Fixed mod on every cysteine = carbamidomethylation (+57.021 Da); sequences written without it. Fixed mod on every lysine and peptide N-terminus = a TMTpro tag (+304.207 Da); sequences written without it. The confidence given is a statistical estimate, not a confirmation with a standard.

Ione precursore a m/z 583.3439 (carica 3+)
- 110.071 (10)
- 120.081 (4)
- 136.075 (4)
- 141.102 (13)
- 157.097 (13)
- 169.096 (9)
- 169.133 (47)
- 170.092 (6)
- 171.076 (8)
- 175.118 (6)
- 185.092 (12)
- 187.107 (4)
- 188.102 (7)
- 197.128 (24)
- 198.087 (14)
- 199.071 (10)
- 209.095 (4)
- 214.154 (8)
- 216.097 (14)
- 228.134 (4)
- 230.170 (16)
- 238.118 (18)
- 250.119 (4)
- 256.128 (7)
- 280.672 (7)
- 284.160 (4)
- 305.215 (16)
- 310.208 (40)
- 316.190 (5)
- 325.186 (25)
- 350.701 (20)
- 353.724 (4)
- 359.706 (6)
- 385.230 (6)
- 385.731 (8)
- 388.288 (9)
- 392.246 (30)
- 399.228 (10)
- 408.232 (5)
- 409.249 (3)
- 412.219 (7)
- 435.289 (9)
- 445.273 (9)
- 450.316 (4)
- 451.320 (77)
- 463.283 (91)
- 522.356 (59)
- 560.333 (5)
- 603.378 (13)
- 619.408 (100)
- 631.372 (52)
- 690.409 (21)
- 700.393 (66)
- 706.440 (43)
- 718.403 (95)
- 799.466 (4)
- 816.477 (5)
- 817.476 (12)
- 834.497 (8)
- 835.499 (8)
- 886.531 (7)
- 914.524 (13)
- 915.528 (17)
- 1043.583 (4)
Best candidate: SAPASPVQSPAK (0.99)
Mods: only the fixed ones
Calculated monoisotopic mass: 1747.0125 Da
Matched intensity: 83%
Bonds covered: 10 of 11
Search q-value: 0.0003
Protein: Beta-adducin (ADD2, P35612)
Location: 596-607
Taxon: Homo sapiens
Observed mass: 1747.010 Da
Residues whose order the peaks leave open: P6-V7
Fragment annotation:
141.102: AP-CO internal
157.097: SP-CO internal
169.096: AP internal
169.133: PV-CO internal
185.092: SP internal
188.102: QS-CO internal
197.128: PV internal
198.087: QS-H2O internal
216.097: QS internal
228.134: VQ internal
238.118: PAS-H2O internal
256.128: PAS internal
284.160: SPV internal
305.215: cleaved tag
310.208: y3²⁺
325.186: PVQ internal
353.724: y4²⁺
392.246: b1
412.219: SPVQ internal
435.289: a2
445.273: b2-H2O
451.320: y1
463.283: b2
522.356: y2
560.333: b3
603.378: a4
619.408: y3
631.372: b4
690.409: a5
700.393: b5-H2O
706.440: y4
718.403: b5
817.476: y5-NH3
834.497: y5
835.499: y5 isotope
886.531: a7
914.524: b7

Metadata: Sample: Homo sapiens. Experimental condition: material: cells. Protein digestion was performed with trypsin. Fragmented using HCD.